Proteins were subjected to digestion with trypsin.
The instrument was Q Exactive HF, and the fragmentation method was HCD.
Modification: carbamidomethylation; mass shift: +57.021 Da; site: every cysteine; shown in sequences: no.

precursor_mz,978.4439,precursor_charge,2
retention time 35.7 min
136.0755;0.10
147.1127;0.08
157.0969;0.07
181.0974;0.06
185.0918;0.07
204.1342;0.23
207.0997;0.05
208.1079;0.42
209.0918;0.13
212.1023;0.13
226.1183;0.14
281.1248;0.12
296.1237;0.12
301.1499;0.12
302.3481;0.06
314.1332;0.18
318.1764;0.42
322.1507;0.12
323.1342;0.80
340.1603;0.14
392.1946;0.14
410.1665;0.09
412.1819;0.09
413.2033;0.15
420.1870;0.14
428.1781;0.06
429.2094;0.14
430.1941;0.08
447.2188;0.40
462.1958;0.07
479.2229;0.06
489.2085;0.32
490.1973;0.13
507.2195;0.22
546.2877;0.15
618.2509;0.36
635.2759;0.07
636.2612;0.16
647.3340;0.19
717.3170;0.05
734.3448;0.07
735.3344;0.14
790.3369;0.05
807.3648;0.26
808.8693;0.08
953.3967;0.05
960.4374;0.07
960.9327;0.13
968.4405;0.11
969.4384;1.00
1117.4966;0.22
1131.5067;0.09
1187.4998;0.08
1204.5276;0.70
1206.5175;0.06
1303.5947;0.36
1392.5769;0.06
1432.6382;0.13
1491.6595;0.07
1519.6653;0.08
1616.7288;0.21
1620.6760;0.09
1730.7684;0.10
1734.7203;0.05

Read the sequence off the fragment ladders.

Charge 2+ and m/z 978.4439 put the neutral mass of the precursor at 1954.873 Da.

From a start of water plus a proton (19.018), the y ions read from the C-terminal end:
y1 147.1127: +128.0949 = K
y2 204.1342: +57.0215 = G
y3 318.1764: +114.0422 = N
y4 447.2188: +129.0424 = E
y5 546.2877: +99.0689 = V
y6 647.3340: +101.0463 = T
y7 807.3648: +160.0308 = C(+57.02)
y9 1117.4966: +310.1318 = possibly F + Y (order not shown)
y10 1204.5276: +87.0310 = S
y11 1303.5947: +99.0671 = V
y12 1432.6382: +129.0435 = E
y13 1519.6653: +87.0271 = S
y14 1616.7288: +97.0635 = P
y15 1730.7684: +114.0396 = N
Subtracting the last y ion from MH+: 225.11 = possibly P + Q (order not shown)

We read the b series from the N-terminus, starting from a proton (1.007):
b2 226.1183: +225.1110 = possibly P + Q (order not shown)
b3 340.1603: +114.0420 = N

Result: [gap 225.1110]NPSEVS[gap 310.1318]CTVENGK, incomplete where a mass is shown.

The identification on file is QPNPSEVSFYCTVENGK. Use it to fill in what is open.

QP weighs 225.111, for the gap of 225.1110.
FY weighs 310.132, for the gap of 310.1318.
Peptide mass: 1954.873 Da (calculated).

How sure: 0.99
Ion assignments:
* 136.0755 = imm. Y
* 147.1127 = y1
* 157.0969 = internal PS-CO
* 185.0918 = internal PS
* 204.1342 = y2
* 208.1079 = b2-H2O
* 209.0918 = b2-NH3
* 212.1023 = internal PN
* 226.1183 = b2
* 296.1237 = internal PSE-H2O
* 301.1499 = y3-NH3
* 314.1332 = internal PSE
* 318.1764 = y3
* 322.1507 = b3-H2O
* 323.1342 = b3-NH3
* 340.1603 = b3
* 413.2033 = internal PSEV
* 420.1870 = b4-NH3
* 428.1781 = internal NPSE
* 429.2094 = y4-H2O
* 430.1941 = y4-NH3
* 447.2188 = y4
* 490.1973 = internal CTVE
* 507.2195 = b5-NH3
* 546.2877 = y5
* 635.2759 = b6-H2O
* 636.2612 = b6-NH3
* 647.3340 = y6
* 734.3448 = b7-H2O
* 735.3344 = b7-NH3
* 790.3369 = y7-NH3
* 807.3648 = y7
* 808.8693 = y14²⁺
* 953.3967 = y8-NH3
* 968.4405 = b9-H2O
* 969.4384 = prec-H2O²⁺
* 1117.4966 = y9
* 1131.5067 = b10-H2O
* 1187.4998 = y10-NH3
* 1204.5276 = y10
* 1303.5947 = y11
* 1392.5769 = b12-H2O
* 1432.6382 = y12
* 1491.6595 = b13-H2O
* 1519.6653 = y13
* 1616.7288 = y14
* 1730.7684 = y15